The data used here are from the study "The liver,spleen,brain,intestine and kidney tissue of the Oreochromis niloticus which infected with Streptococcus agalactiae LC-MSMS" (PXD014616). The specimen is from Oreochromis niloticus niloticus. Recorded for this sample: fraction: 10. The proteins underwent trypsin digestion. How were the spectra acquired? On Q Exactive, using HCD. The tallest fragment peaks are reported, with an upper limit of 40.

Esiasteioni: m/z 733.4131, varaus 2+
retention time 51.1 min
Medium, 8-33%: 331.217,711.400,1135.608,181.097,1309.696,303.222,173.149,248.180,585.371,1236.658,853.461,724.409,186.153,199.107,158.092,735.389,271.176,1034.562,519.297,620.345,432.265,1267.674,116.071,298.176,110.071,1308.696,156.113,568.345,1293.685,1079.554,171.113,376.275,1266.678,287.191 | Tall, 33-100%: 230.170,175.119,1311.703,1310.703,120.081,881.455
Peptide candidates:
* [TMT6plex]-TTSTNFPTVLR: 0.99
Molecular formula: C62[13C]4H109N16[15N]O20; Monoisotopic mass: 1464.8139 Da; Cleavages seen: 7 of 10; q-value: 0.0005; From protein: Fibrinogen gamma chain (FGG, I3JVB3); Protein's organism: Oreochromis niloticus; Neutral mass: 1464.812 Da
Fragment annotation: {"120.081": "imm. F", "158.092": "y1-17", "171.113": "int PT-28", "175.119": "y1", "181.097": "int PT-18", "199.107": "int PT", "230.170": "intact tag", "271.176": "y2-17", "298.176": "int PTV", "303.222": "a1", "331.217": "b1", "432.265": "b2", "519.297": "b3", "568.345": "y5-17", "585.371": "y5", "620.345": "b4", "724.409": "precursor-18^2", "853.461": "a6", "881.455": "b6", "1034.562": "y9", "1079.554": "b8", "1135.608": "y10"}